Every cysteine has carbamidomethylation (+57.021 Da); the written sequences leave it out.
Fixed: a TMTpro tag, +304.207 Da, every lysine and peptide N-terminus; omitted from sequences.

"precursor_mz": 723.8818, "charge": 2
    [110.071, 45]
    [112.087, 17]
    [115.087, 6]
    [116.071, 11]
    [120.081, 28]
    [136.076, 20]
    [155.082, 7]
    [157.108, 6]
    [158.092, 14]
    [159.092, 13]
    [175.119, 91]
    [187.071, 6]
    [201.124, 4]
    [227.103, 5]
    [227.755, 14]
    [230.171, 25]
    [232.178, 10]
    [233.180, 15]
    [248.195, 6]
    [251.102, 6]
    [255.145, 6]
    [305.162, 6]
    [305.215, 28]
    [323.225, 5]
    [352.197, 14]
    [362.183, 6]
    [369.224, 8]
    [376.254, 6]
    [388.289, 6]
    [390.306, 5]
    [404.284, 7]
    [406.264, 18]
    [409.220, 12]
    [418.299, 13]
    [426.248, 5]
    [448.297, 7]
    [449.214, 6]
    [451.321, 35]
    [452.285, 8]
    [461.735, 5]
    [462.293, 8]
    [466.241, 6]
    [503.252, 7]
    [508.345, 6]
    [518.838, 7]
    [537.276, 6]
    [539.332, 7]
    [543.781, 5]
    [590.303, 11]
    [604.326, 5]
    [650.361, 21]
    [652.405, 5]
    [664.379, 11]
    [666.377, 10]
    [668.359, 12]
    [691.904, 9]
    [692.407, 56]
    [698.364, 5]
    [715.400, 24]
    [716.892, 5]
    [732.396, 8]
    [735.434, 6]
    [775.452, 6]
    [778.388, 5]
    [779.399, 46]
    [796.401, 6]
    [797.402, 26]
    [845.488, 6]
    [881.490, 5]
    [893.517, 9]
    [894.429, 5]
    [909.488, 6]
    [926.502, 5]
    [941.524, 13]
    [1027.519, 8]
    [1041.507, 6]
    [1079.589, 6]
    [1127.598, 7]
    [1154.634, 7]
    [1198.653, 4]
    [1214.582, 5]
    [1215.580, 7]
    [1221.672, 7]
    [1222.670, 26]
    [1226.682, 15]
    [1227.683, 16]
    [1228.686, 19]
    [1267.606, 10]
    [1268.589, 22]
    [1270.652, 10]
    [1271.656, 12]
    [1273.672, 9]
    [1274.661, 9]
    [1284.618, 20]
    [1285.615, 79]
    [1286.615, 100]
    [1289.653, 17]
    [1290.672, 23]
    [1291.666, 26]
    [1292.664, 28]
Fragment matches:
112.087  R-NH3 immonium
120.081  F immonium
157.108  y1-H2O
158.092  y1-NH3
175.119  y1
305.162  y2-NH3
305.215  whole tag
362.183  y3-NH3
406.264  b1
449.214  y4-NH3
466.241  y4
537.276  y5
650.361  y6
668.359  b3
779.399  y7
797.402  b4
894.429  y8
1041.507  y9
Shortlist:
* TFDEIASGFR [near certain]
Chemical formula: C59[13C]7H100N14[15N]2O20
Calculated monoisotopic mass: 1445.7475 Da
Intensity explained: 24%
Bond coverage: 7 of 9
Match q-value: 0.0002
Protein's organism: Homo sapiens
Order taken from the database: S7-F9

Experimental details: Biological source: Homo sapiens. Sample conditions: material: cells. For digestion, trypsin was used. MS2 fragmentation method: HCD.